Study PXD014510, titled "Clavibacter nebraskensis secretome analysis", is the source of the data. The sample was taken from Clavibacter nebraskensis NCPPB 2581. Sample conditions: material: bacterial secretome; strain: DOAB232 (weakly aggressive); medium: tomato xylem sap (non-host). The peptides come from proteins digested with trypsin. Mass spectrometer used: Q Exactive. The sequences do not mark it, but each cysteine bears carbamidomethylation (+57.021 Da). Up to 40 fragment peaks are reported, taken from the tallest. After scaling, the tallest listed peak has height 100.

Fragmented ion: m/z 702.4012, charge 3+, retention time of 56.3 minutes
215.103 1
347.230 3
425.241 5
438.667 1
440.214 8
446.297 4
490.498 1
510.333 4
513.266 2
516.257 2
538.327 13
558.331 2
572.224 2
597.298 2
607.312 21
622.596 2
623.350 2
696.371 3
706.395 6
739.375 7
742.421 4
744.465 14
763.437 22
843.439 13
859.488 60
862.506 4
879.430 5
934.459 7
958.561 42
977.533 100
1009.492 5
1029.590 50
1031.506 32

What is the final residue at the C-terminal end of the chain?
K, that is, lysine.

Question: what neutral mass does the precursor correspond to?
2104.182 Da; that is (m/z − 1.00728) times 3.

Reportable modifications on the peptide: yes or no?
No.

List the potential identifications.
LPIDVPAGVDVAVDGQLVTVK
Probability: 99%

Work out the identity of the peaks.
- y3, 347.230
- y4, 446.297
- y7, 744.465
- y8, 859.488
- y9, 958.561
- y10, 1029.590
- b5, 538.327
- b8, 763.437
- b9, 862.506
- b10, 977.533
- a5, 510.333
- internal-DV, 215.103
- internal-PIDV, 425.241
- internal-PAGVD, 440.214

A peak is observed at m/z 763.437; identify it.
m/z 763.437 is assigned as b8, that is, the first 8 residues (LPIDVPAG), charge 1+.

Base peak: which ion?
What appears at m/z 977.533 is b10, namely the first 10 residues (LPIDVPAGVD), charge 1+.